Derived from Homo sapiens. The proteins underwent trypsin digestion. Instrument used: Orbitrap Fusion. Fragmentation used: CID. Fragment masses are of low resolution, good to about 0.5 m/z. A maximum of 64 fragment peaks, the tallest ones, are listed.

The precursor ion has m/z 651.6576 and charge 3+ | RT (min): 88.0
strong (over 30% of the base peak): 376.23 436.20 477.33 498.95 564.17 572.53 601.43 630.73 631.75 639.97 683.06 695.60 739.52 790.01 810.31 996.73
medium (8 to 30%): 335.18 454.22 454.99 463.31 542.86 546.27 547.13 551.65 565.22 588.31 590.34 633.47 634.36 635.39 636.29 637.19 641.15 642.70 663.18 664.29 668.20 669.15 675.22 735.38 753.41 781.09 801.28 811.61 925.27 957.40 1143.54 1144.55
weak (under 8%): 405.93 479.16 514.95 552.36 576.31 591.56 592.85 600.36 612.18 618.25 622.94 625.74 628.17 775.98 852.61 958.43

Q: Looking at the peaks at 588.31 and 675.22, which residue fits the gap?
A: The difference is 86.91, which corresponds to serine (S), residue mass 87.03.

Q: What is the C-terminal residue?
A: Arginine, written R.

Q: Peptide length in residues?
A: Peptide length = 14 residues.

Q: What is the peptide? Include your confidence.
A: (tmt)-GK(ac)MSSYAFFVQTC(cam)R
How sure: 0.99

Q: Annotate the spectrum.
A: 335.18 is y2 | 405.93 is y6 2+ | 436.20 is y3 | 463.31 is b6 2+ | 479.16 is y7 2+ | 498.95 is b7 2+ | 514.95 is y8 2+ | 546.27 is y4-H2O | 564.17 is y4 | 565.22 is y4 M+1 | 572.53 is b8 2+ | 588.31 is b3 | 639.97 is y10 2+ | 663.18 is y5 | 664.29 is y5 M+1 | 675.22 is b4 | 683.06 is y11 2+ | 695.60 is b10 2+ | 810.31 is y6 | 925.27 is b6 | 957.40 is y7 | 958.43 is y7 M+1 | 1143.54 is b8 | 1144.55 is b8 M+1

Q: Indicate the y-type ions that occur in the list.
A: y2, y3, y4, y5, y6, y7, y8, y10 and y11.

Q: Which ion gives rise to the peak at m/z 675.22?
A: The signal at m/z 675.22 is annotated b4: the first 4 residues (GKMS), charge 1+.

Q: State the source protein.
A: High mobility group protein B1 (HMGB1, P09429), residues 11 to 24 (other genes whose proteins hold it: 2).

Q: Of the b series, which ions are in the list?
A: b3, b4, b6, b7, b8 and b10.